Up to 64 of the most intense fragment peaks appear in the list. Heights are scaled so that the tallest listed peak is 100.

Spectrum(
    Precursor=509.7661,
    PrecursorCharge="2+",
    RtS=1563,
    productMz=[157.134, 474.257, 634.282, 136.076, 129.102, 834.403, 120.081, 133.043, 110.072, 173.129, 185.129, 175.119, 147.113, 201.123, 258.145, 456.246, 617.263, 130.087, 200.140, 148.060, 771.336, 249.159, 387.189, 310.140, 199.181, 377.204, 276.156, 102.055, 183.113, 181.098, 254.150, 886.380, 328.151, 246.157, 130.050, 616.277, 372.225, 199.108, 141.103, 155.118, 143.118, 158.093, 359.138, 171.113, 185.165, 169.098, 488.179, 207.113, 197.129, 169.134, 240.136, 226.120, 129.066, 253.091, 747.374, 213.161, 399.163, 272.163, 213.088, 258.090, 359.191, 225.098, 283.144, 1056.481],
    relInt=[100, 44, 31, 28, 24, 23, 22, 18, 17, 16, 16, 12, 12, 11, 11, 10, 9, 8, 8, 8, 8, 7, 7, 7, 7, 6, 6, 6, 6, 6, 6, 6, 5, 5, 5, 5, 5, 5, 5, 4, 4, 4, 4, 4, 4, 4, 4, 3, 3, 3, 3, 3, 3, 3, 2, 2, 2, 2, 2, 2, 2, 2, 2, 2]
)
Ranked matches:
#1 AISLC(cam)PTEK	very high
Calculated monoisotopic mass: 1017.5165 Da
Share of listed intensity explained: 67%
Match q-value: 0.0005
Fragment matches: imm(E) 102.055 | y1-H2O 129.102 | y1-NH3 130.087 | imm(C(cam)) 133.043 | y1 147.113 | a2 157.134 | internal-PT-CO 171.113 | internal-IS-CO 173.129 | internal-PT-H2O 181.098 | internal-IS-H2O 183.113 | b2 185.129 | internal-PT 199.108 | internal-IS 201.123 | b3-H2O 254.150 | internal-C(cam)P 258.090 | y2-H2O 258.145 | b3 272.163 | y2 276.156 | internal-PTE-H2O 310.140 | internal-PTE 328.151 | internal-C(cam)PT 359.138 | y3-H2O 359.191 | y3 377.204 | y4-H2O 456.246 | y4 474.257 | internal-C(cam)PTE 488.179 | y5-H2O 616.277 | y5-NH3 617.263 | y5 634.282 | y6 747.374 | y7 834.403

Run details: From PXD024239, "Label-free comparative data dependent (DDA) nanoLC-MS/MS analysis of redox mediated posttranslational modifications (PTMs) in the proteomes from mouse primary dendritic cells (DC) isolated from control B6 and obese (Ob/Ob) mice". In terms of species, the sample is from Mus musculus. Proteolysis was carried out with trypsin. Instrument = Q Exactive HF.